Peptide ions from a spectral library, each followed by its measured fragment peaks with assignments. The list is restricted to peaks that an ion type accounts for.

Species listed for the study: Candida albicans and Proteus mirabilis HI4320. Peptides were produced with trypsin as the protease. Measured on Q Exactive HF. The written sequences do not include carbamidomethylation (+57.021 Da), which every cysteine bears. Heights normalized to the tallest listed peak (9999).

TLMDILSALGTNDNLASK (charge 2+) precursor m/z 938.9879
• 129.102 — 2147 [y1-H2O],
• 147.113 — 1902 [y1],
• 187.144 — 9999 [a2],
• 197.129 — 1534 [b2-H2O],
• 201.124 — 2778 [internal LS],
• 215.139 — 8642 [b2],
• 228.134 — 1443 [internal NL],
• 229.119 — 1548 [internal DI],
• 234.144 — 1359 [y2],
• 247.075 — 2778 [internal MD],
• 305.183 — 2315 [y3],
• 346.178 — 1872 [b3],
• 360.158 — 4150 [internal LMD],
• 443.196 — 1794 [b4-H2O],
• 461.207 — 5942 [b4],
• 532.307 — 2702 [y5],
• 556.278 — 1387 [b5-H2O],
• 574.291 — 1553 [b5],
• 919.454 — 4724 [y9],
• 1032.527 — 2236 [y10],
• 1103.567 — 1272 [y11],
• 1190.613 — 2301 [y12],
• 1303.686 — 1431 [y13]
Confidence in the match: near certain